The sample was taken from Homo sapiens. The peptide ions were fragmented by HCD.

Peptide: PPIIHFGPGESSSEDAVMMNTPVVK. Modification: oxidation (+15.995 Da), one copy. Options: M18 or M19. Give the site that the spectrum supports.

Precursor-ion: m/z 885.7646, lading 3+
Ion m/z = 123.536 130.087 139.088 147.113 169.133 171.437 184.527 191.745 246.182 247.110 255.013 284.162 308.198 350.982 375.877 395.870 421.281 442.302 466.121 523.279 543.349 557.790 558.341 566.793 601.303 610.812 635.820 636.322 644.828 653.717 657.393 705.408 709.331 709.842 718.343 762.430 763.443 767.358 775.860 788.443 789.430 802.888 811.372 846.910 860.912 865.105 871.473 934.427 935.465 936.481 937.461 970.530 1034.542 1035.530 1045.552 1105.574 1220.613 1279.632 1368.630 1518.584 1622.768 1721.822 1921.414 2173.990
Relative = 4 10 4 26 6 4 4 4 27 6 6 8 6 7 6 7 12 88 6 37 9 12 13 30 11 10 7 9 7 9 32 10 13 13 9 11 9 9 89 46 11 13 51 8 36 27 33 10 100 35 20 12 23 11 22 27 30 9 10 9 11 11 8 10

Assigned site M18: PPIIHFGPGESSSEDAVM[Oxidation]MNTPVVK. The evidence from y7 at 788.443 and b18^2 at 934.427 fits M18 and not M19.

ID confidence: strong
Marked peaks: y1-NH3 130.087; y1 147.113; y2 246.182; internal VM[Oxidation] 247.110; b3 308.198; b4 421.281; y4 442.302; b10^2 523.279; y5 543.349; b11-H2O^2 557.790; b5 558.341; b11^2 566.793; b12-H2O^2 601.303; y11^2 610.812; b13-H2O^2 644.828; y6 657.393; b6 705.408; b14-H2O^2 709.331; y13-H2O^2 709.842; b14^2 718.343; b7 762.430; b15^2 775.860; y7 788.443; b16^2 811.372; b17^2 860.912; y8-CH4SO 871.473; b18^2 934.427; y8 935.465; y9 1034.542; b10 1045.552; y10 1105.574; y11 1220.613; y24^2 1279.632